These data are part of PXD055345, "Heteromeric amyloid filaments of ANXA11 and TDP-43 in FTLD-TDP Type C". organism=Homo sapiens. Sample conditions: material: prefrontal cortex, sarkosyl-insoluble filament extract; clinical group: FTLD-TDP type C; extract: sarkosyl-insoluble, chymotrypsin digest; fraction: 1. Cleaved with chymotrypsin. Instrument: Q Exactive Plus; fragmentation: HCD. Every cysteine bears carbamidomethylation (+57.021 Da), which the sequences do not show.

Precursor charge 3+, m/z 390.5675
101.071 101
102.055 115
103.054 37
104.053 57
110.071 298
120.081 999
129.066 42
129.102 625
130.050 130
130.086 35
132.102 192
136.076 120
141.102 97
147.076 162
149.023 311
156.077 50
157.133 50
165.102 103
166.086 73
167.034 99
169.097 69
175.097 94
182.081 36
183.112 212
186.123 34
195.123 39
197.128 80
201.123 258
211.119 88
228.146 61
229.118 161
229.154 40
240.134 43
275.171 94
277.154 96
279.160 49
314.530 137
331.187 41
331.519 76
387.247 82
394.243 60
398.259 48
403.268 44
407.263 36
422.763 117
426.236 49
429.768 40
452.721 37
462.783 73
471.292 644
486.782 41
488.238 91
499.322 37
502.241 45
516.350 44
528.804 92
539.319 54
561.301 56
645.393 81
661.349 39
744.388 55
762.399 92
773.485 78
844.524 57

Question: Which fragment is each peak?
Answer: y_1 147.076 | y_2 275.171 | y_3 403.268 | y_4 516.350 | y_5 645.393 | y_6 773.485 | y_6²⁺ 387.247 | y_7 844.524 | y_7²⁺ 422.763 | y_8²⁺ 471.292 | y_8³⁺ 314.530 | y_9²⁺ 528.804 | b_2 229.118 | y_1-H2O 129.066 | y_1-NH3 130.050 | y_4-NH3 499.322 | y_8-NH3²⁺ 462.783 | a_2 201.123 | int PAKE 426.236 | int PAKEI 539.319 | immonium Q 101.071 | immonium E 102.055

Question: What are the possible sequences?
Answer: LDPAKEIKKQ (0.99)